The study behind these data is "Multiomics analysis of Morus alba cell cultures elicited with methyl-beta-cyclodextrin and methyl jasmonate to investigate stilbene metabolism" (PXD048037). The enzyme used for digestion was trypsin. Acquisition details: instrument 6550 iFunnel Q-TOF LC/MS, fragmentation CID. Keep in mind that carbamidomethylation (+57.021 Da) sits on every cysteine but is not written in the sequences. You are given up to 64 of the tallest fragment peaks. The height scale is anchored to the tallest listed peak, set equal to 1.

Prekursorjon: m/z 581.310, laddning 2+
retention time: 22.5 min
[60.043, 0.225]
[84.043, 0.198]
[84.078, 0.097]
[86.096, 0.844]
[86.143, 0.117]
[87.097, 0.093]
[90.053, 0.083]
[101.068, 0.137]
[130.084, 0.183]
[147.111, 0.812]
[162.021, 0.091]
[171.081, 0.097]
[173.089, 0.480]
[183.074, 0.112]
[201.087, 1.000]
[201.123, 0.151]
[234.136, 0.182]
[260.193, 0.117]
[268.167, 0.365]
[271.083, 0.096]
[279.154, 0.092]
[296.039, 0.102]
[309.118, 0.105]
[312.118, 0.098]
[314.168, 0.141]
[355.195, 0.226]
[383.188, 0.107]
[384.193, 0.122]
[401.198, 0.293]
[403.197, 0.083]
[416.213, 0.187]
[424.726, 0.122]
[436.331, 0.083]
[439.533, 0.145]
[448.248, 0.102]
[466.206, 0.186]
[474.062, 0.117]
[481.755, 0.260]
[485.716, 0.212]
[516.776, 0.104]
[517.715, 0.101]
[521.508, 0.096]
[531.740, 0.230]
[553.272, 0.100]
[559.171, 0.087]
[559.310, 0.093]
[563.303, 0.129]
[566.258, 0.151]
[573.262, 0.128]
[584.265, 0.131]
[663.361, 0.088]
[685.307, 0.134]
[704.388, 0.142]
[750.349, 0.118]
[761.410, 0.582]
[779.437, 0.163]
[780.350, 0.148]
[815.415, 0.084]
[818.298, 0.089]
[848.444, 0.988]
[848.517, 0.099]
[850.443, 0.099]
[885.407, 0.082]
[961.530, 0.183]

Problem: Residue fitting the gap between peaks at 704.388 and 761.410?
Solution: Difference 57.022, in line with glycine (G) (residue mass 57.021).

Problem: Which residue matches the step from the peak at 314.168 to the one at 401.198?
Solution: Peak-to-peak difference 87.030; matches serine (S), residue mass 87.032.

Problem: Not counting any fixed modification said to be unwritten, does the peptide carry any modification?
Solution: No modification to report.

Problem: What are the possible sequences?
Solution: EAISGGSTQAIK
Assignment confidence: very high
Other contenders: nothing close

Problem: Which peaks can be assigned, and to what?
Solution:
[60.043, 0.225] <imm S>
[84.043, 0.198] <imm E-18>
[84.078, 0.097] <?>
[86.096, 0.844] <imm L/I>
[86.143, 0.117] <?>
[87.097, 0.093] <?>
[90.053, 0.083] <?>
[101.068, 0.137] <?>
[130.084, 0.183] <y(1)-17>
[147.111, 0.812] <y(1)>
[162.021, 0.091] <?>
[171.081, 0.097] <?>
[173.089, 0.480] <a(2)>
[183.074, 0.112] <b(2)-18>
[201.087, 1.000] <b(2)>
[201.123, 0.151] <int IS>
[234.136, 0.182] <?>
[260.193, 0.117] <y(2)>
[268.167, 0.365] <?>
[271.083, 0.096] <?>
[279.154, 0.092] <?>
[296.039, 0.102] <?>
[309.118, 0.105] <?>
[312.118, 0.098] <?>
[314.168, 0.141] <b(3)>
[355.195, 0.226] <?>
[383.188, 0.107] <b(4)-18>
[384.193, 0.122] <?>
[401.198, 0.293] <b(4)>
[403.197, 0.083] <?>
[416.213, 0.187] <y(9)-17^2+>
[424.726, 0.122] <y(9)^2+>
[436.331, 0.083] <?>
[439.533, 0.145] <?>
[448.248, 0.102] <?>
[466.206, 0.186] <?>
[474.062, 0.117] <?>
[481.755, 0.260] <?>
[485.716, 0.212] <?>
[516.776, 0.104] <y(11)^2+>
[517.715, 0.101] <?>
[521.508, 0.096] <?>
[531.740, 0.230] <?>
[553.272, 0.100] <?>
[559.171, 0.087] <?>
[559.310, 0.093] <?>
[563.303, 0.129] <?>
[566.258, 0.151] <?>
[573.262, 0.128] <?>
[584.265, 0.131] <b(7)-18>
[663.361, 0.088] <?>
[685.307, 0.134] <b(8)-18>
[704.388, 0.142] <y(7)>
[750.349, 0.118] <?>
[761.410, 0.582] <y(8)>
[779.437, 0.163] <?>
[780.350, 0.148] <?>
[815.415, 0.084] <?>
[818.298, 0.089] <?>
[848.444, 0.988] <y(9)>
[848.517, 0.099] <?>
[850.443, 0.099] <?>
[885.407, 0.082] <b(10)-17>
[961.530, 0.183] <y(10)>

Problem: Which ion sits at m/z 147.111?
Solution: It is y(1) at m/z 147.111: the last residue (K), charge 1+.

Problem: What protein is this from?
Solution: Stromal 70 kDa heat shock-related protein (L484_002330, W9R0D5, Morus notabilis), residues 634 to 645; number of other genes with the same peptide: 1.

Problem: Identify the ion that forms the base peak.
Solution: For m/z 201.087, the assignment is b(2): the first 2 residues (EA), charge 1+.

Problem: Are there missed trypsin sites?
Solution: There are none.